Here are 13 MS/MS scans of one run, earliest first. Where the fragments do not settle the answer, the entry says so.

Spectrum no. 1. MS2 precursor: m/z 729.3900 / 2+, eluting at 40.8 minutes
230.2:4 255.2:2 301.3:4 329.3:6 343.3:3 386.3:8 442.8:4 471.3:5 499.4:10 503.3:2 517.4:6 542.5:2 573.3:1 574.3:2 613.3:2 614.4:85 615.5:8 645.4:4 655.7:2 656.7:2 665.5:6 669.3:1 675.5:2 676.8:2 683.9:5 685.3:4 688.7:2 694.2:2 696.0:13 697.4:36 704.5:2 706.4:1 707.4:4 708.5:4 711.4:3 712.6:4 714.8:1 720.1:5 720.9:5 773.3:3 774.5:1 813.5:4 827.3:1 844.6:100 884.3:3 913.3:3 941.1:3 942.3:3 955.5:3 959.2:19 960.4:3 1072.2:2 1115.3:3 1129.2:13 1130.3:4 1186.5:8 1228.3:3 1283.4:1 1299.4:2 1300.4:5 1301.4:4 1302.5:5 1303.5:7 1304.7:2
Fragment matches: 844.6 y8 | 614.4 b4 | 959.2 y9 | 1129.2 y11 | 499.4 b3 | 386.3 b2 | 615.5 b4 M+1 | 1186.5 b10 | 329.3 b1 | 471.3 a3 | 813.5 b6 | 685.3 b5 | 301.3 a1 | 1130.3 y11 M+1 | 645.4 y6 | 955.5 b8 | 773.3 y7 | 884.3 b7 | 960.4 y9 M+1 | 343.3 y3 | 942.3 y9-NH3 | 574.3 y5 | 255.2 y2-NH3 | 503.3 y4
Best hit: [TMT6plex]-VGLN[Deamidated]AQAAC[Carbamidomethyl]APR
Est. probability: 99%

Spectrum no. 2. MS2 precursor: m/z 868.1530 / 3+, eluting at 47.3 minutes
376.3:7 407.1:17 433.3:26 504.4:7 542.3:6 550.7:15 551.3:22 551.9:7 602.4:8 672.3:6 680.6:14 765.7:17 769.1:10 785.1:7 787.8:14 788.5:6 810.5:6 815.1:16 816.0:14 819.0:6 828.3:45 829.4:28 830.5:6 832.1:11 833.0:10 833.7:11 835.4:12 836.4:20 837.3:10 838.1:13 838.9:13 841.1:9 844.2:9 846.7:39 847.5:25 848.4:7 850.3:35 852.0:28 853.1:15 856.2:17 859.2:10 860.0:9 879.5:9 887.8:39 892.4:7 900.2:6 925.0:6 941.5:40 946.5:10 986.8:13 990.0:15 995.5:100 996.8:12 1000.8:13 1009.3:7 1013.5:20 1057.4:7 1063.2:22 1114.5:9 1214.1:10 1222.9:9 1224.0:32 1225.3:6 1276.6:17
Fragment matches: 828.3 y5 | 887.8 b11²⁺ | 829.4 y5 M+1 | 551.3 b5²⁺ | 680.6 b7²⁺ | 787.8 b9²⁺ | 986.8 b4 | 1114.5 b15²⁺ | 602.4 y3 | 1057.4 b14²⁺ | 376.3 y1 | 810.5 y5-H2O
Best hit: [TMT6plex]-RK[TMT6plex]N[Deamidated]QDEESQEAPELLK[TMT6plex]
Est. probability: 40%
Could also be: [TMT6plex]-RK[TMT6plex]NQ[Deamidated]DEESQEAPELLK[TMT6plex] (20%); [TMT6plex]-RK[TMT6plex]NQDEESQEAPELLK[TMT6plex] with an M+1 precursor (20%)

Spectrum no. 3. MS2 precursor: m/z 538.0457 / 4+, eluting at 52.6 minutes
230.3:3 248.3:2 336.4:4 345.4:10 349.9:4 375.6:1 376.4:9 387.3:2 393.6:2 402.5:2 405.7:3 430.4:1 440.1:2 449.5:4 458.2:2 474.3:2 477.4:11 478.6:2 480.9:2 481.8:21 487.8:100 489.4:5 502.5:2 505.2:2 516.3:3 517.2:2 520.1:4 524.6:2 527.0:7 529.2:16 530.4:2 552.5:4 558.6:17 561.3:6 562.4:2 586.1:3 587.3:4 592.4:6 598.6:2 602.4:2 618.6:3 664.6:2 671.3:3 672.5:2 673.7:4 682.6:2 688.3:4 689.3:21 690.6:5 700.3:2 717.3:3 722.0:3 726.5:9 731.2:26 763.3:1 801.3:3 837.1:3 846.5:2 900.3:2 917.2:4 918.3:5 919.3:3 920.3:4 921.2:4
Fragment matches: 487.8 b10³⁺ | 731.2 b10²⁺ | 345.4 y3 | 801.3 y7
Best hit: [TMT6plex]-LMWLFGC[Carbamidomethyl]PLLLDDVAR with an M+1 precursor
Est. probability: 70%

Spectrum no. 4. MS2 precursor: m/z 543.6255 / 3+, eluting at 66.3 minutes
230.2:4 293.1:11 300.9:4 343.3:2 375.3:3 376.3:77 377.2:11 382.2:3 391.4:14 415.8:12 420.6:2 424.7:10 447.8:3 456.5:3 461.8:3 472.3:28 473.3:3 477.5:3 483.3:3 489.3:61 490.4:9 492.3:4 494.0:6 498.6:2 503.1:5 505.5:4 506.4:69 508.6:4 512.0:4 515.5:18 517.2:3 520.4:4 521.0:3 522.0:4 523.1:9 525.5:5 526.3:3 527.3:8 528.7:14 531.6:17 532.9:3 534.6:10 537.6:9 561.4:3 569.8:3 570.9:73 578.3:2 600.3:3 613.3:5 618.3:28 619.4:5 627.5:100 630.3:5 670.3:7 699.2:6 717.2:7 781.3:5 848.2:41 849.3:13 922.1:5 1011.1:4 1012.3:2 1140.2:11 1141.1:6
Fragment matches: 627.5 b9²⁺ | 376.3 y1 | 570.9 b8²⁺ | 506.4 b7²⁺ | 489.3 y2 | 848.2 b6 | 618.3 y3 | 472.3 y2-NH3 | 391.4 y4²⁺ | 849.3 b6 M+1 | 415.8 b6-H2O²⁺ | 377.2 y1 M+1 | 1140.2 b8 | 424.7 b6²⁺ | 490.4 y2 M+1 | 537.6 prec-H2O³⁺ | 717.2 b5 | 1141.1 b8 M+1 | 619.4 y3 M+1 | 630.3 b4 | 781.3 y4
Best hit: [TMT6plex]-AEAESMYQ[Deamidated]IK[TMT6plex]
Est. probability: 99%

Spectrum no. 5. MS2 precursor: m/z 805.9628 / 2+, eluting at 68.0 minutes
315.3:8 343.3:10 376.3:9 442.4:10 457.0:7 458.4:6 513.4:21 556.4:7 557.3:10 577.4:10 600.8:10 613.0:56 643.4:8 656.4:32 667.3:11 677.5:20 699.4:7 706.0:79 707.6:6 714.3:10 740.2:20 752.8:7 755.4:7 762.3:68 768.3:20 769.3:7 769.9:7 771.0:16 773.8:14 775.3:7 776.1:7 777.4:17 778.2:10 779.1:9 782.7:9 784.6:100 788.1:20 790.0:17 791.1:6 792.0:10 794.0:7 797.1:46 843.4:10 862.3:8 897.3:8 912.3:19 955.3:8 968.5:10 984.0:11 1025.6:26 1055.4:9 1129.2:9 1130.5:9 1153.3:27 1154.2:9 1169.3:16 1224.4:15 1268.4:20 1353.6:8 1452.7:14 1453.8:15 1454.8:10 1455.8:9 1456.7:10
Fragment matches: 797.1 prec-H2O²⁺ | 768.3 y5 | 1268.4 y10 | 1169.3 y9 | 667.3 y4 | 843.4 b6 | 714.3 b5 | 968.5 y7 | 343.3 b1 | 1055.4 y8 | 315.3 a1 | 897.3 y6 | 643.4 b4 | 556.4 b3 | 769.3 y5 M+1
Best hit: [TMT6plex]-IVNSAQ[Deamidated]TGSFK[TMT6plex]
Est. probability: 99%

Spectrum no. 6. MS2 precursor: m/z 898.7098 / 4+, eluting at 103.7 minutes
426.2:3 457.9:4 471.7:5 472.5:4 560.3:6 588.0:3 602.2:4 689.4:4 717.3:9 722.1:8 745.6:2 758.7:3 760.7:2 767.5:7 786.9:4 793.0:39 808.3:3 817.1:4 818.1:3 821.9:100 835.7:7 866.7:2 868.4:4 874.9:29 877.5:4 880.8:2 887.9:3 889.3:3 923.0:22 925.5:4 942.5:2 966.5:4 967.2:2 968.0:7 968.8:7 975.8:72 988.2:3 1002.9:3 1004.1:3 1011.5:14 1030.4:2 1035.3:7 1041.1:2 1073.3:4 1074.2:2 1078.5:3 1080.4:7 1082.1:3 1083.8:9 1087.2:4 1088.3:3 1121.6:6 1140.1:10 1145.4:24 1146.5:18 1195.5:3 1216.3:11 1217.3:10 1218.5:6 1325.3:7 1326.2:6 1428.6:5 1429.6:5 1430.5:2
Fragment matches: 821.9 y14²⁺ | 975.8 b13²⁺ | 793.0 y13²⁺ | 874.9 b11²⁺ | 1011.5 b23³⁺ | 1216.3 y10 | 1140.1 b26³⁺ | 1083.8 y26³⁺ | 717.3 b8²⁺ | 722.1 b15³⁺ | 1325.3 y23²⁺ | 560.3 y4 | 1429.6 y12 M+1 | 1428.6 y12 | 689.4 y5 | 889.3 y7 | 1004.1 b14²⁺ | 1082.1 b15²⁺
Best hit: [TMT6plex]-IQNK[TMT6plex]PYTETVDSDGRPDEVVAEEAWQR with an M+1 precursor
Est. probability: 70%

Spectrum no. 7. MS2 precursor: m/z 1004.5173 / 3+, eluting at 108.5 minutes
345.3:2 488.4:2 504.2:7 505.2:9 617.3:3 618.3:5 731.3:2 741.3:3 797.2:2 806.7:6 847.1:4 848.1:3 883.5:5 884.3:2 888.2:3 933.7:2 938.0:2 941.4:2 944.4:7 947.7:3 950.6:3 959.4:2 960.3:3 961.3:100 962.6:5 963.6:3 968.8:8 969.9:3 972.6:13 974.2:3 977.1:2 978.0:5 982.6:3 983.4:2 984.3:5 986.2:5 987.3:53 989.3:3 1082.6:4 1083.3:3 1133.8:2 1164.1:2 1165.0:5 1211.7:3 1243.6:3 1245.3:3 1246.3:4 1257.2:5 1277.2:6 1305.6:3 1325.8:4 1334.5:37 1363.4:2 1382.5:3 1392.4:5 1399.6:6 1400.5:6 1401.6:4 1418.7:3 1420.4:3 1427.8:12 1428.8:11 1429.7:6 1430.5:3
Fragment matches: 972.6 b8-NH3 | 1427.8 a12 | 1399.6 y12 | 1082.6 b18²⁺ | 947.7 y16²⁺ | 1418.7 b24²⁺ | 741.3 b6 | 1164.1 y20²⁺ | 345.3 b1
Best hit: [TMT6plex]-DGGPQGFTQQPLRPNLVETSC[Carbamidomethyl]PNIR with an M+1 precursor
Est. probability: 70%
Could also be: [TMT6plex]-DGGPQGFTQQ[Deamidated]PLRPNLVETSC[Carbamidomethyl]PNIR (5%); [TMT6plex]-DGGPQGFTQ[Deamidated]QPLRPNLVETSC[Carbamidomethyl]PNIR (5%)

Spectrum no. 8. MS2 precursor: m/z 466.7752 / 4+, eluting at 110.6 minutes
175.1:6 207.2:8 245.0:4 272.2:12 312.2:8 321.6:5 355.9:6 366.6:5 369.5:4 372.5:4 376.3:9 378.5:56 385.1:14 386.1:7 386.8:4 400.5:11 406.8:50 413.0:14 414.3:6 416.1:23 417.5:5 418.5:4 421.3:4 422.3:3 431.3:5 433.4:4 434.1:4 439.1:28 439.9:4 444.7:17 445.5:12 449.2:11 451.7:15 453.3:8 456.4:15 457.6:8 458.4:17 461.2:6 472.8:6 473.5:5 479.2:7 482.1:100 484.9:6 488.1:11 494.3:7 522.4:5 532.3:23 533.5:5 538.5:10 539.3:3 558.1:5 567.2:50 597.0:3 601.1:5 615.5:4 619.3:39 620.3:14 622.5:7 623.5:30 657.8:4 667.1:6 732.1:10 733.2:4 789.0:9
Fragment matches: 482.1 b6²⁺ | 378.5 b8³⁺ | 567.2 b8²⁺ | 619.3 y5 | 623.5 b9²⁺ | 416.1 b9³⁺ | 532.3 y4 | 451.7 y8²⁺ | 385.1 y3 | 620.3 y5 M+1 | 272.2 y2 | 538.5 b7²⁺ | 175.1 y1
Best hit: [TMT6plex]-RLPNN[Deamidated]HIGISFIPR
Est. probability: 50%
Could also be: [TMT6plex]-RLPN[Deamidated]NHIGISFIPR (40%)
These differ only in where the modification sits.

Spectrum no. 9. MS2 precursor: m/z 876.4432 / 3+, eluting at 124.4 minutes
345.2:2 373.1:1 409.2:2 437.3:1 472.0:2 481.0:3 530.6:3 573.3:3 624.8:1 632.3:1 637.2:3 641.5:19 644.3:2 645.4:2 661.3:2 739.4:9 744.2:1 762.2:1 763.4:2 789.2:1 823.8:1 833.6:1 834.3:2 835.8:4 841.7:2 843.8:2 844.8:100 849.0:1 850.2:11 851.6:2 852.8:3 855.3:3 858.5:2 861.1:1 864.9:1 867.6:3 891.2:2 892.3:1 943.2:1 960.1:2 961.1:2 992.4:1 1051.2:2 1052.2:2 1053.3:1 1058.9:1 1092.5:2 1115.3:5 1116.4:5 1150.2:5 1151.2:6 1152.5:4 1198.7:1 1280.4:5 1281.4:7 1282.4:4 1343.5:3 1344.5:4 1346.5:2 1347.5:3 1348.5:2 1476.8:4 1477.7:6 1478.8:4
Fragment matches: no ion series assigned
Best hit: no reliable match

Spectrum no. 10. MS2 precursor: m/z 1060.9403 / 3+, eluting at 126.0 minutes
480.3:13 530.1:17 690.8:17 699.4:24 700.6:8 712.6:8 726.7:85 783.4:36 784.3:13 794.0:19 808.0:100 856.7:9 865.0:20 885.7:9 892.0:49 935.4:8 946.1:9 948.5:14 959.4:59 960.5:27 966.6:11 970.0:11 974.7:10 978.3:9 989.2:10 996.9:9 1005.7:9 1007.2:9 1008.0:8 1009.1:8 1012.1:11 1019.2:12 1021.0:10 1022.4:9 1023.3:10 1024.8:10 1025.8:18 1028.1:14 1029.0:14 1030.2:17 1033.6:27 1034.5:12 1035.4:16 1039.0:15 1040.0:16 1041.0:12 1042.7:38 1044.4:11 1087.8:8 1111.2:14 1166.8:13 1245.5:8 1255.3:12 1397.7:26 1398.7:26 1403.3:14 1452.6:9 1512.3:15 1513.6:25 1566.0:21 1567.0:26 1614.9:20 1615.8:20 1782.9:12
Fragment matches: 808.0 b10²⁺ | 726.7 b9²⁺ | 959.4 y4 | 892.0 b12²⁺ | 783.4 y10²⁺ | 960.5 y4 M+1 | 1398.7 y8 M+1 | 1397.7 y8 | 1567.0 y10 M+1 | 699.4 y8²⁺ | 1566.0 y10 | 1614.9 b10 | 1615.8 b10 M+1 | 865.0 y11²⁺ | 530.1 y5²⁺ | 690.8 b8²⁺ | 1111.2 b16²⁺ | 948.5 b4 | 1403.3 b19²⁺ | 480.3 y4²⁺ | 1782.9 b12 | 1024.8 y14²⁺ | 856.7 b11²⁺ or y11-NH3²⁺ | 996.9 b14²⁺ | 712.6 y15³⁺
Best hit: [TMT6plex]-SNC[Carbamidomethyl]K[TMT6plex]PSTFAYPAPLEVPK[TMT6plex]EK[TMT6plex] with an M+1 precursor
Est. probability: 99%

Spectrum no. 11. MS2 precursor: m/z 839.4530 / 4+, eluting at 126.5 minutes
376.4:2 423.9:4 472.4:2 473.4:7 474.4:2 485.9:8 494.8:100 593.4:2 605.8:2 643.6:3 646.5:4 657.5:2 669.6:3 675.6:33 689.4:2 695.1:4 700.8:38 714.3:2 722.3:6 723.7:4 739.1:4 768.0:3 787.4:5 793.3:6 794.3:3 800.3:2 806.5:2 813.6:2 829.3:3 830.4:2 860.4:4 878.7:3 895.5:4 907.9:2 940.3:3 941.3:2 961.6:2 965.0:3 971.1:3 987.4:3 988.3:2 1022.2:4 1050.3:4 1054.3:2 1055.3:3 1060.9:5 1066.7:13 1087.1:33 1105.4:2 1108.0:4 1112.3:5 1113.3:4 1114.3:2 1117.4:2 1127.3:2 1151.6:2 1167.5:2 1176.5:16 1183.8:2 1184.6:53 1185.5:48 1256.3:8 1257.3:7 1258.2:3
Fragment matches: 1184.6 b17²⁺ | 700.8 y14³⁺ | 1176.5 b17-NH3²⁺ | 473.4 y2 | 722.3 b4 | 793.3 b5 | 940.3 b6 | 794.3 b5 M+1 | 987.4 y6 | 1054.3 b7 | 474.4 y2 M+1 | 988.3 y6 M+1
Best hit: [TMT6plex]-SYLEAFNSN[Deamidated]GNNLQLK[TMT6plex]DPTC[Carbamidomethyl]RPK[TMT6plex]
Est. probability: 45%
Could also be: [TMT6plex]-SYLEAFNSNGNN[Deamidated]LQLK[TMT6plex]DPTC[Carbamidomethyl]RPK[TMT6plex] (5%); [TMT6plex]-SYLEAFNSNGNNLQ[Deamidated]LK[TMT6plex]DPTC[Carbamidomethyl]RPK[TMT6plex] (5%); [TMT6plex]-SYLEAFNSNGN[Deamidated]NLQLK[TMT6plex]DPTC[Carbamidomethyl]RPK[TMT6plex] (5%)
These differ only in where the modification sits.

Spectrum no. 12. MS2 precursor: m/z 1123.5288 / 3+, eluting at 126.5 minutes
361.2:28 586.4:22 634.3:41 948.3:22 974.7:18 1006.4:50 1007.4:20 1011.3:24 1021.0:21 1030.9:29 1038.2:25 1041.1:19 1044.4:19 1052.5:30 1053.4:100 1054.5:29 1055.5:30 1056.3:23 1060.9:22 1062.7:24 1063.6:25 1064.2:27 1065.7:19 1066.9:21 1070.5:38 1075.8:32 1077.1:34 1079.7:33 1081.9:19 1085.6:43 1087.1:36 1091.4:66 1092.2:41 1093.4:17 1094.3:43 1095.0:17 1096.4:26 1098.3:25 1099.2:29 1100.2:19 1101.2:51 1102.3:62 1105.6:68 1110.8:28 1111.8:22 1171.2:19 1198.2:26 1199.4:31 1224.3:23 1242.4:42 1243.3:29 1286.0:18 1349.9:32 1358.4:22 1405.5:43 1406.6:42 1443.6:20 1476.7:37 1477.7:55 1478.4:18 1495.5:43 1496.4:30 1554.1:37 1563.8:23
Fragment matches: 1006.4 b17²⁺ | 1405.5 b11 | 1085.6 b19²⁺ | 1242.4 b10 | 1406.6 b11 M+1 | 634.3 y6 | 1476.7 b12 | 1554.1 b28²⁺ | 1099.2 y21²⁺ | 1243.3 b10 M+1 | 361.2 y3 | 1063.6 y20²⁺ | 1563.8 b13 | 948.3 y9 | 586.4 b9²⁺ | 1443.6 y14
Best hit: [TMT6plex]-INLDGN[Deamidated]GQEAYASSC[Carbamidomethyl]NSGTSYNSISSVVSR with an M+1 precursor
Est. probability: 70%
Could also be: [TMT6plex]-IN[Deamidated]LDGNGQEAYASSC[Carbamidomethyl]NSGTSYNSISSVVSR with an M+1 precursor (15%)

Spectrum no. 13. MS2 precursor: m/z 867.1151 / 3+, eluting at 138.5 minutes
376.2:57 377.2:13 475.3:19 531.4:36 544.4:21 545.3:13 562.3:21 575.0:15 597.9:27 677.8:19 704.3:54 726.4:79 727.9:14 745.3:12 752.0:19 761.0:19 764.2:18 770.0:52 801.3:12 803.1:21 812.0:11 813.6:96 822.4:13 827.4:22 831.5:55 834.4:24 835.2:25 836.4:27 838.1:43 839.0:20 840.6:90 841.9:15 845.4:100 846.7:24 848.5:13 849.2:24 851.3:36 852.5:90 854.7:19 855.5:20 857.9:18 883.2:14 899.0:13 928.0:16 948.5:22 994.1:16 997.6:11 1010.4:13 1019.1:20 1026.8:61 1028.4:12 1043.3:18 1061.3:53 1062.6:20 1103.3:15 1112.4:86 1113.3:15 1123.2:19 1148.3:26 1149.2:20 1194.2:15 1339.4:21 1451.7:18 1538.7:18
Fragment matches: 1112.4 b18²⁺ | 726.4 b11²⁺ | 376.2 y1 | 704.3 y4 | 1061.3 y7 | 770.0 b12²⁺ | 531.4 y7²⁺ | 851.3 y5 | 597.9 b9²⁺ | 1148.3 y8 | 834.4 y5-NH3 | 948.5 b15²⁺ | 1149.2 y8 M+1 | 1123.2 b8 | 475.3 y2 | 764.2 b5 | 1538.7 b12 | 1451.7 b11 | 994.1 b7 | 575.0 y8²⁺ | 377.2 y1 M+1
Best hit: [TMT6plex]-QSSMTVMEAQESPLFNN[Deamidated]VK[TMT6plex]
Est. probability: 60%
Could also be: [TMT6plex]-QSSMTVMEAQESPLFN[Deamidated]NVK[TMT6plex] (30%)
These differ only in where the modification sits.

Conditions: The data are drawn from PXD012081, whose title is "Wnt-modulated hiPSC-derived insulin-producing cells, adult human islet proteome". Sample: Homo sapiens. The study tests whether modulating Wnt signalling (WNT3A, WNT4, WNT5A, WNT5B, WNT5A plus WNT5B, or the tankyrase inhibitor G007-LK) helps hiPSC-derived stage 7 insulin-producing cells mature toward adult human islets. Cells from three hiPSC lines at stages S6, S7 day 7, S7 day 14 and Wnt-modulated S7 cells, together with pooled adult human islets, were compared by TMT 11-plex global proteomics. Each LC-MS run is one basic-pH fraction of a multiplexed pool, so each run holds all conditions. Recorded for this sample: run type: fraction series; material: hiPSC-derived pancreatic endocrine cells and adult pancreatic islets (mixed in TMT pool); extract: basic pH reversed-phase peptide fraction. Digestion was done with trypsin. Data were collected with CID fragmentation on Orbitrap Fusion. The fragment scans are low resolution (about ±0.5 m/z).